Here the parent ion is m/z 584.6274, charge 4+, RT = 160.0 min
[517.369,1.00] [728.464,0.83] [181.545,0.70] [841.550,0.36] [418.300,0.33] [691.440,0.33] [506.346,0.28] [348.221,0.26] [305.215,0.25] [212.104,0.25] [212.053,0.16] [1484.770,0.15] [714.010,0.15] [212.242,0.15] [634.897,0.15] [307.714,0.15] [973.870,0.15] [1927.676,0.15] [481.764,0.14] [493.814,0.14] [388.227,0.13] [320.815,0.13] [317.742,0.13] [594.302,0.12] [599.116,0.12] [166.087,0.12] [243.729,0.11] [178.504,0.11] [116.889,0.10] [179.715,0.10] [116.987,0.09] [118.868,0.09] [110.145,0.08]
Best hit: (+304.21)-IVPNILLEQGK(+304.21)AK(+304.21) (99%)
PTMs: a TMTpro tag on the N-terminus, a TMTpro tag on K11 and a TMTpro tag on K13
Calculated monoisotopic mass: 2334.4820 Da
Intensity explained: 50%
Cleavages seen: 7 of 12
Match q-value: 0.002
Species: Mus musculus
Identified fragments: PN internal at 212.10, whole tag at 305.22, b1 at 418.30, y4(2+) at 506.35, b2 at 517.37, y6(2+) at 634.90, y7(2+) at 691.44, b4 at 728.46, b5 at 841.55

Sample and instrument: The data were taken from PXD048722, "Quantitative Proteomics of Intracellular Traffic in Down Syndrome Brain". The sample comes from Mus musculus. Recorded for this sample: strain: Ts65Dn x B6C3F1 offspring; material: cerebral cortex synaptic fraction; extract: Triton-insoluble synaptic fraction. Proteolysis: trypsin. Run on Orbitrap Fusion.